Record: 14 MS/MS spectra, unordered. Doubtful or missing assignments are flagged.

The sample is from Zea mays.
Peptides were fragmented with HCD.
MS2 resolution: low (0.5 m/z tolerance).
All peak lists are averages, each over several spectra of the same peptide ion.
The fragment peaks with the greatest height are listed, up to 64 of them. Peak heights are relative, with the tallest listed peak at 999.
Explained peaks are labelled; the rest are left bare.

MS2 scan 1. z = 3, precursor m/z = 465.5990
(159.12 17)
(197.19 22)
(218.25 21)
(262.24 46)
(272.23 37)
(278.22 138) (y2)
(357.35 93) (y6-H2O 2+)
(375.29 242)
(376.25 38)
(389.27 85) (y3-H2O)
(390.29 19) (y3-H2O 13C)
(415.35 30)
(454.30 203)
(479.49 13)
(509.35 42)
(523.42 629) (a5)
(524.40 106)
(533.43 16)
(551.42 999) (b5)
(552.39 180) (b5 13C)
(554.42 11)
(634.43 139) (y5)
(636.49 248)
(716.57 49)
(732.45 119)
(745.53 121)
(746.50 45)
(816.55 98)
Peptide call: TRPPVIPNLEMK - 90%
Order taken from the database: T1-V5, I6-P7, N8-E10, M11-K12

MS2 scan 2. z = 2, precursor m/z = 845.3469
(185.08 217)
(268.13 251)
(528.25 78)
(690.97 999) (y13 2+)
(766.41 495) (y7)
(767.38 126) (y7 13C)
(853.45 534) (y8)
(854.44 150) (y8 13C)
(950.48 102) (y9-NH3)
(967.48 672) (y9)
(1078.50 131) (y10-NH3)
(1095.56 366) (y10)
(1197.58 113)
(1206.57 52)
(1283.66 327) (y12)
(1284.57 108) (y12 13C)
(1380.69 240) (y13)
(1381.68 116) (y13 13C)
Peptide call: S[Phospho]AAPSTQNSAGGYQDR - 90%
Order taken from the database: S1-A3, S5-T6, A10-R16

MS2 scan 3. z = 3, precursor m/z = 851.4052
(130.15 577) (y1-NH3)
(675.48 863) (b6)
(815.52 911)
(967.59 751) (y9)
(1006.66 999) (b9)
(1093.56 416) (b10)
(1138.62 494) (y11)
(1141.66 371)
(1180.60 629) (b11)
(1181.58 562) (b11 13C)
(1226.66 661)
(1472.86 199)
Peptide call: TTTTNRFPSSSFSGNGSSAIYQNK - 90%
Order taken from the database: T1-R6, F7-S9, F12-S13, G14-N15, G16-K24

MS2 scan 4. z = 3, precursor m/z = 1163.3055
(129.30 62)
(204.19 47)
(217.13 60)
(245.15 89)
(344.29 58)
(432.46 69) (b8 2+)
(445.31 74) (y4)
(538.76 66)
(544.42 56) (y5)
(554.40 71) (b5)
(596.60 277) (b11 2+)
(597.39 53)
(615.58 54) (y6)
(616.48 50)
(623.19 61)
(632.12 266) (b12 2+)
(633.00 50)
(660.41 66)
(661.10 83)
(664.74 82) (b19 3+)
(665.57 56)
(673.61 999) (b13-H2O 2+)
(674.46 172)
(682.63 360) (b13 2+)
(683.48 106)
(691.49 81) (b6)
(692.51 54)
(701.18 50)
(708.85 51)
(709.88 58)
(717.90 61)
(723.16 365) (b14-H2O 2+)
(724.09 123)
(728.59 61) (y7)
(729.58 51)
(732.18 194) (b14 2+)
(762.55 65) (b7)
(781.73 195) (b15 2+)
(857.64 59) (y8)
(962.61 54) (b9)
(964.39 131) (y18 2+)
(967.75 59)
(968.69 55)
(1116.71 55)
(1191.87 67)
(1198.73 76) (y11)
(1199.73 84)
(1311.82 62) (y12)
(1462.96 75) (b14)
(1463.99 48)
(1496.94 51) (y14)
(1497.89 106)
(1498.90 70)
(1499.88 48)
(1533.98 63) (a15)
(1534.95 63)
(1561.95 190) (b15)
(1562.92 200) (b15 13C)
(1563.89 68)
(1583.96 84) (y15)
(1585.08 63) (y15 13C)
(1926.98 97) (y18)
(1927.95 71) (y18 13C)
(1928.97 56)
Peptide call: RGQVLHATVNDATVVPFVSGQLNNLELAVNLAK - 99%
Order taken from the database: R1-L5, N10-D11, P16-V18, G20-Q21, N23-L25, N30-K33

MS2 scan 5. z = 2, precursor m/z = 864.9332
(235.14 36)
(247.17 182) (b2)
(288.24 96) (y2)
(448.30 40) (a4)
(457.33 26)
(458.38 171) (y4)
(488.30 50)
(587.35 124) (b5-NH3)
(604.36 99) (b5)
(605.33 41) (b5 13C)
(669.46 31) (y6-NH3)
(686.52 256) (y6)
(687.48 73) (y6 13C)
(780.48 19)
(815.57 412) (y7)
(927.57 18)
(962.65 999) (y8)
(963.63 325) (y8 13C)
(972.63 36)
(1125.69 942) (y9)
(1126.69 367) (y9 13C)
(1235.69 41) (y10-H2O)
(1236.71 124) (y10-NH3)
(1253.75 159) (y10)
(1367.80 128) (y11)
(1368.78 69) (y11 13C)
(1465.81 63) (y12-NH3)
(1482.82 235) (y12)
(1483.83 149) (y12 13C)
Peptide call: VFDNQYFEDLVALR - 99%
Order taken from the database: V1-F2, D9-L10, V11-A12, L13-R14

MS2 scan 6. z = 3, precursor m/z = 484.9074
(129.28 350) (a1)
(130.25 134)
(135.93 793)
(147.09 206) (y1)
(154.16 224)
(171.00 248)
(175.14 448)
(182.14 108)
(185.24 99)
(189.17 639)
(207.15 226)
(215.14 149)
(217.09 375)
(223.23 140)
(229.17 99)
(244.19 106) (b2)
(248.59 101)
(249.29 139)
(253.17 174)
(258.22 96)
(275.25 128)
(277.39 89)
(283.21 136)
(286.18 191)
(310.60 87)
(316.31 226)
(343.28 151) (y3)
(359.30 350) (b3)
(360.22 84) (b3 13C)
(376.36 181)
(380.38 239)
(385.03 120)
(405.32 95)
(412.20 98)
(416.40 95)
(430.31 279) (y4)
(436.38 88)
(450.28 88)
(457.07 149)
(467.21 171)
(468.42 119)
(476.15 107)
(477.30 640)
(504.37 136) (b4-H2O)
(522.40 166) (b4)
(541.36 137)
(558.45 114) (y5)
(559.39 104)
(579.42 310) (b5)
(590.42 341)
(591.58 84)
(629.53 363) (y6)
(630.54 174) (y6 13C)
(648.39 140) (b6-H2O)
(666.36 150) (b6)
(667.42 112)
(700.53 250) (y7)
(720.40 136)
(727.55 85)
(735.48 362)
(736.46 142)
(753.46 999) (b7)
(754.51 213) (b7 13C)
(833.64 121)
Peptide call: RSDYGSSAAQSPVK - 99%
Order taken from the database: R1-S2, P12-V13

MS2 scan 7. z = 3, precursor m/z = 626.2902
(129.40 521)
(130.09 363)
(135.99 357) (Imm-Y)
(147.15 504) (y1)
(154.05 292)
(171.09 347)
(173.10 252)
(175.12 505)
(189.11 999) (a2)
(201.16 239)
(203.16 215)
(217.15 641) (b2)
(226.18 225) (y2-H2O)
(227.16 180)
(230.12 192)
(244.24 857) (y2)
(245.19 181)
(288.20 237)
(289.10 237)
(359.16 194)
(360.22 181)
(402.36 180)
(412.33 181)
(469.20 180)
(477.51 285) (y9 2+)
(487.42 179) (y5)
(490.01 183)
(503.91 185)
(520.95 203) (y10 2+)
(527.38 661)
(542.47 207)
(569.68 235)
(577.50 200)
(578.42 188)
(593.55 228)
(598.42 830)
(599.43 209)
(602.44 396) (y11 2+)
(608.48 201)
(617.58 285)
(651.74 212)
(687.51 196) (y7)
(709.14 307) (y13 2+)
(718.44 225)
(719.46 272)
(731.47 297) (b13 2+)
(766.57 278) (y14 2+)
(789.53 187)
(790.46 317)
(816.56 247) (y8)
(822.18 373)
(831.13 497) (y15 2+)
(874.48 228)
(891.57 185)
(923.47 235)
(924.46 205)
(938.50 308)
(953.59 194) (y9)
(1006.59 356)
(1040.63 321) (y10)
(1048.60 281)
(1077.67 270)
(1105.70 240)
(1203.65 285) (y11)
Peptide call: SEEDNVYSHETVAATPK - 99%
Order taken from the database: S1-E2, N5-V6, T11-V12, A14-T15

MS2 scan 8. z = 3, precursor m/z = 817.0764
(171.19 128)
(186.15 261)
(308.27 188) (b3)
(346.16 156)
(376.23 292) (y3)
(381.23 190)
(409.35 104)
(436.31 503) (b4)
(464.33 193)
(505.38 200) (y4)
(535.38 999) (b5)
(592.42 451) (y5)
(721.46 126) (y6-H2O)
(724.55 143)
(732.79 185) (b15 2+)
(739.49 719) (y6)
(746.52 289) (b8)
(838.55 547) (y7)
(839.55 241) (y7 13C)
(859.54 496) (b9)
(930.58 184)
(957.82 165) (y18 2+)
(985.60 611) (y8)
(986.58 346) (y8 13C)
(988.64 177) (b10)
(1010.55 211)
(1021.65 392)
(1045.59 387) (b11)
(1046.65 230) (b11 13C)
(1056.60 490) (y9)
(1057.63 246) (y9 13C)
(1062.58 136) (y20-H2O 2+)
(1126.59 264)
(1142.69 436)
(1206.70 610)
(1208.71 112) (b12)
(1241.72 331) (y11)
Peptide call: VHAQVPGGIEGYGQAFVFSETQK - 99%
Order taken from the database: V1-A3, P6-G8, G13-Q14, T21-K23

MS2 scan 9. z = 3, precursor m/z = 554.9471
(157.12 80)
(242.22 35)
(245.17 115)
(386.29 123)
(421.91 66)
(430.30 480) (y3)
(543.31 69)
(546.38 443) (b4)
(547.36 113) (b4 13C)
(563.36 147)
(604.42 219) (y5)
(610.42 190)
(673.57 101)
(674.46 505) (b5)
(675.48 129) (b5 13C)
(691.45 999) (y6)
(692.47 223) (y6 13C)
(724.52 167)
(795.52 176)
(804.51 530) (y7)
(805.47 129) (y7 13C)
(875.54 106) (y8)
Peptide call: RM[Oxidation]ELQNALSSSWPK - 99%
Order taken from the database: R1-L4, W12-K14

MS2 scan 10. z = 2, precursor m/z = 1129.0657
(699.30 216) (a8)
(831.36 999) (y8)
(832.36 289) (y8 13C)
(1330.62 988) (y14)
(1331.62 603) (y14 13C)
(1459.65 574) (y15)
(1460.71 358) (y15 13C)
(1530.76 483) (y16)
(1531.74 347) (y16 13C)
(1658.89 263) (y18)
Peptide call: VIGITDGAAEGTQAAATPGVC[Carbamidomethyl]AAR - 60%; another sequence or form - 40%

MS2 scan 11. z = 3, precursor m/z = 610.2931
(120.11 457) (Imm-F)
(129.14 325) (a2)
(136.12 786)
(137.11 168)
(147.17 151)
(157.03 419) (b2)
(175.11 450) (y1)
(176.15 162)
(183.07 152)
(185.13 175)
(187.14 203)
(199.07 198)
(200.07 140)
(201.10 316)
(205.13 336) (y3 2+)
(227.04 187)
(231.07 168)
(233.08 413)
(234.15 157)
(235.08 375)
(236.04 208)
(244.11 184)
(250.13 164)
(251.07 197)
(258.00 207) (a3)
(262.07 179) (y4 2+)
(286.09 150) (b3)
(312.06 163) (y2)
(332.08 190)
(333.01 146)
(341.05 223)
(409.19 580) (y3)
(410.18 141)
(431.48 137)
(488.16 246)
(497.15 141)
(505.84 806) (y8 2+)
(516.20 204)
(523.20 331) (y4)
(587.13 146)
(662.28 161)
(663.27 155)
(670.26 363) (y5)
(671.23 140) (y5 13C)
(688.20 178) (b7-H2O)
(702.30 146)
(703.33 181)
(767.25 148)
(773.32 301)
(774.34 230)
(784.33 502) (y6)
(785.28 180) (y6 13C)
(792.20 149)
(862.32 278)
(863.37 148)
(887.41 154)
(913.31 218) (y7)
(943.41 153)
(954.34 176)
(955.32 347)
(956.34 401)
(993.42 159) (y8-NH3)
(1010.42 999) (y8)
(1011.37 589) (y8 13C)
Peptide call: VGEAM[Oxidation]TTLPENFNPHR - 99%
Order taken from the database: V1-G2, A4-L8

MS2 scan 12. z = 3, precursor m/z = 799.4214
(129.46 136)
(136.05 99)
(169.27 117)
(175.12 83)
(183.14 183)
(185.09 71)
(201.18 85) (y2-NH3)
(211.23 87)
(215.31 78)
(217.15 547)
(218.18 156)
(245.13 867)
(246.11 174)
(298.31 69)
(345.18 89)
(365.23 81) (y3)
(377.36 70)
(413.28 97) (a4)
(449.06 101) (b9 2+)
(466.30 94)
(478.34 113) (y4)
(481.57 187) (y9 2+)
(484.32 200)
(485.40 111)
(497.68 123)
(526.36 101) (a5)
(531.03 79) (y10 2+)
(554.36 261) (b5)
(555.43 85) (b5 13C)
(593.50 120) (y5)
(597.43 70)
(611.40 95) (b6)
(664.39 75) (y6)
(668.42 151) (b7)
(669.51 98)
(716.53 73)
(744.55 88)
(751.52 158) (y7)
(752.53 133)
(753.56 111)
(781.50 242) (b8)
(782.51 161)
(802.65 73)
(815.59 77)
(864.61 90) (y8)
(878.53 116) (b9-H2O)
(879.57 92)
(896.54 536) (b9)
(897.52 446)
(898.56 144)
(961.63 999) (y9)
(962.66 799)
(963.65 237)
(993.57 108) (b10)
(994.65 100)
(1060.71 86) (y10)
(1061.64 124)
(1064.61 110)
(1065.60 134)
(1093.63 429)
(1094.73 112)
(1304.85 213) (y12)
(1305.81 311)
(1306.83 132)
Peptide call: STDHLGGIDPVPFVPLSADLFAK - 99%
Order taken from the database: S1-L5, P12-F13, F21-K23

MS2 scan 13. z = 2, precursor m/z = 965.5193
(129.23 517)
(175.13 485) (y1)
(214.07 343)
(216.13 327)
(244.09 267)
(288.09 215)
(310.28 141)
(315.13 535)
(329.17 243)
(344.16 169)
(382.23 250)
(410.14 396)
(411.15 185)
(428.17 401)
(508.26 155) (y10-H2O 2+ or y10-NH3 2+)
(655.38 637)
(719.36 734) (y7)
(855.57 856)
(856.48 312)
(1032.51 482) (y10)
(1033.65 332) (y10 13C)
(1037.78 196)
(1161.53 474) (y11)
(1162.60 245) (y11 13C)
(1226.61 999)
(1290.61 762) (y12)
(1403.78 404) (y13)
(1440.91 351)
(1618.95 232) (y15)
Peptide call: VLVNTLEELEAGVLAGM[Oxidation]R - 90%
Order taken from the database: V1-V3, N4-T5, L9-A11, G12-M17

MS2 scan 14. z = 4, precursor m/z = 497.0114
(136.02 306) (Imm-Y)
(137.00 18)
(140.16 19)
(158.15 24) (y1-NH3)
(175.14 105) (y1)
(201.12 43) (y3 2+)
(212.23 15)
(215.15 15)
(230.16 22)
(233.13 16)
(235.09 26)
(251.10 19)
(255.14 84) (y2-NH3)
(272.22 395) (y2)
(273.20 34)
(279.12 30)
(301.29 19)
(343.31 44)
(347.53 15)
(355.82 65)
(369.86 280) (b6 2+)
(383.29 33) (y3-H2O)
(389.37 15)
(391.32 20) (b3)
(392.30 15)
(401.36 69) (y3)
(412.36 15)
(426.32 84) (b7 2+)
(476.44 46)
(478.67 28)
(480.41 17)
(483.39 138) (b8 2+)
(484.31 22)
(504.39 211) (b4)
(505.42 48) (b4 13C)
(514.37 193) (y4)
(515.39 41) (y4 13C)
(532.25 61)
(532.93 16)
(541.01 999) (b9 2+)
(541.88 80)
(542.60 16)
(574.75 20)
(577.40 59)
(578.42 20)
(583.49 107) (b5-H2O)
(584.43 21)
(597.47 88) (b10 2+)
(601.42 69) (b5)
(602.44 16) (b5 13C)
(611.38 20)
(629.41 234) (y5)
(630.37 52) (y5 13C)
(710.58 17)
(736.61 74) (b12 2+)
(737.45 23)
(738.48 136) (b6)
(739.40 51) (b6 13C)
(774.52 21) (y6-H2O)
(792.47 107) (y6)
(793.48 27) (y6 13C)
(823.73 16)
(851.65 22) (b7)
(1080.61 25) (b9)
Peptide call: RFSLPHINDIYDLEPR - 99%
Order taken from the database: R1-S3